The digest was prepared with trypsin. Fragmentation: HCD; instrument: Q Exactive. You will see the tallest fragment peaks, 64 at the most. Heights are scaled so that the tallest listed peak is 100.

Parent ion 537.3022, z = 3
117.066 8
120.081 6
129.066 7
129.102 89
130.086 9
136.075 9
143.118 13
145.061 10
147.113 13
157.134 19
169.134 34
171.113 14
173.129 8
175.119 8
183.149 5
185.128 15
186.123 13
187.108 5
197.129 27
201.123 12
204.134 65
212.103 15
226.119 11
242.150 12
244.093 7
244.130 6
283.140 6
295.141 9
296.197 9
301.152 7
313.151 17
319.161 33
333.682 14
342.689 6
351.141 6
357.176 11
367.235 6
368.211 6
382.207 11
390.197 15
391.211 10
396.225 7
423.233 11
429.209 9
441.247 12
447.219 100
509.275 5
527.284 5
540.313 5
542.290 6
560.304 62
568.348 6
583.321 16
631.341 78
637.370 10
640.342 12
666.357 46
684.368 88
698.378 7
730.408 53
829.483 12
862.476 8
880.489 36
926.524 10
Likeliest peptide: GSVKPNTPVVAIGADGK (very high)
Theoretical neutral mass: 1608.8835 Da
Mass error: +0.8 ppm
Backbone bonds with an ion: 13 of 16
Precursor neutral mass: 1608.885 Da
Stretches of unproven order: G1-S2, K4-N6
Annotation: 447.219 y_5, 129.102 y_1-H2O, 684.368 b_7, 631.341 y_7, 204.134 y_2, 560.304 y_6, 730.408 y_8, 666.357 b_7-H2O, 880.489 b_9, 169.134 int PV-CO, 319.161 y_3, 197.129 int PV, 157.134 int AI-CO, 313.151 int PNT, 583.321 b_6, 185.128 int AI, 390.197 y_4, 212.103 int PN, 171.113 int VA, 333.682 b_7-H2O++, 143.118 int VA-CO, 147.113 y_1, 186.123 y_2-H2O, 441.247 int KPNT, 242.150 int AIG, 829.483 y_9, 357.176 int IGAD, 226.119 b_3-H2O, 382.207 b_8-H2O++, 145.061 b_2, 391.211 b_8++, 637.370 b_14-H2O++, 926.524 y_10, 296.197 int PVV, 130.086 y_1-NH3, 429.209 y_5-H2O, 295.141 int PNT-H2O, 117.066 a_2, 862.476 b_9-H2O, 244.093 int GAD, 301.152 y_3-H2O, 129.066 int GA, 367.235 int PVVA, 342.689 b_7++, 244.130 b_3, 542.290 y_6-H2O, 509.275 int PNTPV, 187.108 y_2-NH3